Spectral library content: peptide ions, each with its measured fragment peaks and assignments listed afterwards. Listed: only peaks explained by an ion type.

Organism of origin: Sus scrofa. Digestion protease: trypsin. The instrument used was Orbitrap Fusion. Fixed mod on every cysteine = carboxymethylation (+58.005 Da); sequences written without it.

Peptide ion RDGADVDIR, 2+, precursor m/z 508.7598
112.088	3	imm R-17
158.094	3	y1-17
175.121	27	y1
271.180	5	y2-17
272.138	3	b2
288.206	100	y2
498.201	6	b5-17
499.755	2	parent-18^2
500.257	5	parent-17^2
502.308	6	y4
515.227	22	b5
614.299	3	b6
712.297	11	b7-17
729.324	71	b7
745.393	4	y7
860.422	3	y8
Match confidence: 0.98

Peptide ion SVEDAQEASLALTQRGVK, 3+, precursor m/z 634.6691
159.113	77	a2
187.108	17	b2
227.066	2	int ED-18
229.118	2	int VE
245.076	2	int ED
316.153	2	b3
572.346	8	y11^2
636.869	10	y12^2
688.412	6	y6
691.890	2	y13-18^2
692.385	9	y13-17^2
700.898	12	y13^2
736.415	21	y14^2
785.417	2	y15-17^2
793.929	30	y15^2
801.493	6	y7
849.444	12	y16-18^2
849.946	17	y16-17^2
858.449	100	y16^2
872.532	11	y8
985.617	4	y9
1072.649	8	y10
1143.683	6	y11
1272.720	4	y12
Match confidence: 0.99